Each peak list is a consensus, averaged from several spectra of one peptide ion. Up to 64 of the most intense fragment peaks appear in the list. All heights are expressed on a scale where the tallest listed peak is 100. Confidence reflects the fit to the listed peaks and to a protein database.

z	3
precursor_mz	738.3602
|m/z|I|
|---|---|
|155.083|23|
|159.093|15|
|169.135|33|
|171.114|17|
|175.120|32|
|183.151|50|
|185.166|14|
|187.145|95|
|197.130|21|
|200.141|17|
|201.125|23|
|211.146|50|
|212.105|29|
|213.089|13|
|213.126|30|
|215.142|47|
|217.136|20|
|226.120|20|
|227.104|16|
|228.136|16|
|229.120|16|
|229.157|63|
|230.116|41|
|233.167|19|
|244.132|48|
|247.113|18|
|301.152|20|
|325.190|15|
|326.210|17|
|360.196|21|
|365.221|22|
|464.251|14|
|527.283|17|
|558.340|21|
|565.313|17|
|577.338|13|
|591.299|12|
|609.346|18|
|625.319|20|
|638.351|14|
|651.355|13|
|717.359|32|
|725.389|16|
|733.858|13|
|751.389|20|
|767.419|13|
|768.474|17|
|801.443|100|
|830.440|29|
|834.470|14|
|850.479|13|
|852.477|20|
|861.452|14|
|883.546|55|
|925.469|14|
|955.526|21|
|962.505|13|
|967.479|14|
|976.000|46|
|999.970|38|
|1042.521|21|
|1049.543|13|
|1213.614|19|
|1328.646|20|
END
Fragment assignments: {"187.145": "a2", "215.142": "b2", "999.970": "y17++", "175.120": "y1", "197.130": "b2-H2O", "360.196": "b3-H2O", "1328.646": "y11", "751.389": "y6", "1213.614": "y10", "565.313": "y5", "159.093": "Imm-W", "850.479": "y7", "1049.543": "y9-NH3"}
Suggested sequence: TLYGALEHN[Deamidated]FTDVWSGFVR (prob. 0.90)
Calculated mass: 2212.0589 Da
Intensity explained: 23%
Bond coverage: 7 of 18
Stretches of unproven order: T1-L2, Y3-H8, F10-D12, S15-V18

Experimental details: Species sampled: Escherichia coli. Fragment ions were generated by HCD.